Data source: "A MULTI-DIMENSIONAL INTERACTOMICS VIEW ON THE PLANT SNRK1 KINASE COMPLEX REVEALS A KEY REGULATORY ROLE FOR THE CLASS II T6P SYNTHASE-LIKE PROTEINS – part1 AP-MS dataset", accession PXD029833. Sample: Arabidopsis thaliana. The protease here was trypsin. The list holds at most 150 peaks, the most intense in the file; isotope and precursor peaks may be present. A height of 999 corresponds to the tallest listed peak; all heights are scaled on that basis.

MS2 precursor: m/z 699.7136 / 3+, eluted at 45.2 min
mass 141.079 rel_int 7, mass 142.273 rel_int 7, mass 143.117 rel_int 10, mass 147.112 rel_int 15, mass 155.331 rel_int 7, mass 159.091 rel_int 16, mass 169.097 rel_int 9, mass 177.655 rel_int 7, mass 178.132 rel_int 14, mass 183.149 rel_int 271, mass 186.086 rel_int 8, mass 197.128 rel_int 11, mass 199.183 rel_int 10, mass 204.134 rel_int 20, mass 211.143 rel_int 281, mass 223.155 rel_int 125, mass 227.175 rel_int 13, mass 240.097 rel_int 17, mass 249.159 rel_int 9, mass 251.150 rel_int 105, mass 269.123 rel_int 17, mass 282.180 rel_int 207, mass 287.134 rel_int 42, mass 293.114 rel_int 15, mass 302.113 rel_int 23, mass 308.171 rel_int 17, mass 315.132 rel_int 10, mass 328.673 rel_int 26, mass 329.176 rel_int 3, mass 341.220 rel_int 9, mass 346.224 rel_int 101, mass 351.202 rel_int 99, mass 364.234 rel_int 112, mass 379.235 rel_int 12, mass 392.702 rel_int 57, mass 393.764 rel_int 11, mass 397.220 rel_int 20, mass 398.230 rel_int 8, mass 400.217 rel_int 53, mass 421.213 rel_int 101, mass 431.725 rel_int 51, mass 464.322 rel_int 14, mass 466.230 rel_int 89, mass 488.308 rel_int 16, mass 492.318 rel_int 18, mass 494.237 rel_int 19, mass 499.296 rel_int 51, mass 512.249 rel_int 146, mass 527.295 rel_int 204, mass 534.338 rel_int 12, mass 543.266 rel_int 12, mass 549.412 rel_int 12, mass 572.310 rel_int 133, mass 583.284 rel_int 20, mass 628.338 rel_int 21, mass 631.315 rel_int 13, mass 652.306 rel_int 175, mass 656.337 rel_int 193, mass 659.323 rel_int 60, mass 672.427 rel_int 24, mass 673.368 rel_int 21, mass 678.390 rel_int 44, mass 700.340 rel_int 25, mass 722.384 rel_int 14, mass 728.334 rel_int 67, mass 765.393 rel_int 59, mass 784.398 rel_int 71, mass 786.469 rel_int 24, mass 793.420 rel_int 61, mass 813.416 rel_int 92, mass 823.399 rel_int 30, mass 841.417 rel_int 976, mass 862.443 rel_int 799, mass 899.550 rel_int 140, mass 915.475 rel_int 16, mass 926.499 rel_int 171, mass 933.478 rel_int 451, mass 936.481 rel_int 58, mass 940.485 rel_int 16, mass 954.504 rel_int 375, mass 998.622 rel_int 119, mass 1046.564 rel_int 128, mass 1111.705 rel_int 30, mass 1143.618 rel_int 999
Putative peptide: HILYEQGIPLAPLWDFGK
Estimated probability: 99%
Mods: none; Chemical formula: C102H149N23O25; Theoretical neutral mass: 2096.1095 Da; Precursor error: +4.5 ppm; Cleavages seen: 16 of 17; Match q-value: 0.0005; Peptide ends: one end was not made by the enzyme
Identified fragments: y1 at 147.11; imm(W) at 159.09; int(AP) at 169.10; int(IP-CO) at 183.15; int(QG) at 186.09; y2 at 204.13; int(IP) at 211.14; a2 at 223.16; int(IL) at 227.18; b2 at 251.15; int(PLA) at 282.18; int(YE) at 293.11; int(WD) at 302.11; int(EQG) at 315.13; b5^2+ at 328.67; b5^2+ M+1 at 329.18; b3-H2O at 346.22; y3 at 351.20; b3 at 364.23; int(PLAP) at 379.24; b6^2+ at 392.70; int(PLW) at 397.22; b7^2+ at 421.21; y7^2+ at 431.73; y4 at 466.23; int(PLAPL) at 492.32; int(PLWD) at 512.25; b4 at 527.30; y10^2+ at 572.31; y5 at 652.31; b5 at 656.34; y6 at 765.39; b6 at 784.40; b7-H2O at 823.40; b7 at 841.42; y7 at 862.44; y8-H2O at 915.48; y8 at 933.48; b8-H2O at 936.48; b8 at 954.50; y9 at 1046.56; y10 at 1143.62